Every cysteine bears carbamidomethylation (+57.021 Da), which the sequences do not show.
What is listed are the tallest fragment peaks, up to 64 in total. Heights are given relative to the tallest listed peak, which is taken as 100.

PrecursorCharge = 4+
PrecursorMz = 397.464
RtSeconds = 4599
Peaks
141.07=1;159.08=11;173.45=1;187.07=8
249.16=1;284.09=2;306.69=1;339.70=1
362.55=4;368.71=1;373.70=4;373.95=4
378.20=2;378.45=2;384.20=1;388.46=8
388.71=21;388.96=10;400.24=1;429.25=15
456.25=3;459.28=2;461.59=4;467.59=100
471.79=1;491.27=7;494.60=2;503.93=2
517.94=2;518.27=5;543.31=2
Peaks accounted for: y8^2 at 543.31; y8^3 at 362.55; y9^3 at 400.24; y10^3 at 429.25; y11^3 at 467.59; y12^3 at 491.27; y12^4 at 368.71; b2 at 187.07; b3-H2O at 284.09; a2 at 159.08
Proposed peptide: DADSIHQYLLQRK (0.85) / something else (0.15)
Mods: none; Theoretical neutral mass: 1585.8213 Da; Intensity explained: 66%; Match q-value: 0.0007; Protein match: Puromycin-sensitive aminopeptidase (Npepps, Q11011); Position in protein: 902-914; Precursor neutral mass: 1585.827 Da

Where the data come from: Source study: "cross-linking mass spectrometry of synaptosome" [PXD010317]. The material is from Mus musculus. Conditions of this sample: run type: fraction series; strain: C57BL/6; material: cerebellum; extract: synaptosome fraction; treatment: DSSO cross-linking; fraction: SCX fraction 18. Enzymatic digestion was performed using trypsin. Instrument used: LTQ Orbitrap Elite. Fragmentation used: CID.